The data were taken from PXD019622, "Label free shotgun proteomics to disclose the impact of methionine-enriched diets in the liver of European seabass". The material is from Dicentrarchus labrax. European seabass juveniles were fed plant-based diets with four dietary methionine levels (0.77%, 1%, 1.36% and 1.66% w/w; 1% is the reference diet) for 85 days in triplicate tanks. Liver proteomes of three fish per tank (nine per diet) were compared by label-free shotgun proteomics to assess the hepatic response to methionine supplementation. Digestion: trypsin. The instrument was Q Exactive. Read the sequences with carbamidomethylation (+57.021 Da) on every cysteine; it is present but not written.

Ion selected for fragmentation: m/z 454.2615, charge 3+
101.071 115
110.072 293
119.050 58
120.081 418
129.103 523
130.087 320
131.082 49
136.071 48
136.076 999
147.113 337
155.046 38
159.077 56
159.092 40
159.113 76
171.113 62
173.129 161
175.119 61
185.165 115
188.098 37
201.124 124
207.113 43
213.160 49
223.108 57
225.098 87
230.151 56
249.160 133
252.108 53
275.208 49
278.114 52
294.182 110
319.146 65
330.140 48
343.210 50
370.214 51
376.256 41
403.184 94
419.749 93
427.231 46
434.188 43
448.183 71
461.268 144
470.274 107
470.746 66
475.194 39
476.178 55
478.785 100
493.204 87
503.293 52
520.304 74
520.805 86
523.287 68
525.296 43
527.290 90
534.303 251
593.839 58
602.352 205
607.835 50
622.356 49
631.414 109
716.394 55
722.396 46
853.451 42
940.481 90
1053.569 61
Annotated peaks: immonium Q at 101.071, immonium F at 120.081, y1-H2O at 129.103, y1-NH3 at 130.087, y1 at 147.113, y2 at 294.182, b6++ at 370.214, b7++ at 419.749, b8-H2O++ at 461.268, b8++ at 470.274, y4 at 523.287, b9-H2O++ at 525.296, b9++ at 534.303, y10-H2O++ at 593.839, b10++ at 607.835, y5 at 622.356, b6-NH3 at 722.396
Rank 1: RRPETVVTQFK [confident]
PTMs: none; Calculated mass: 1359.7623 Da; Mass error: +0.3 ppm; Cleavages seen: 5 of 10; Source protein: Myosin IHb (myo1hb, A0A8C4I6B6); Species: Dicentrarchus labrax; Residues whose order the peaks leave open: R1-V6
Looks chimeric with: ASGNYATVISHNPETKK (4+, m/z 454.99): b2 at 159.077, y2 at 275.208, b4 at 330.140, y3 at 376.256, b5 at 493.204, y5 at 602.352, y6 at 716.394, y7 at 853.451, y8 at 940.481, y9 at 1053.569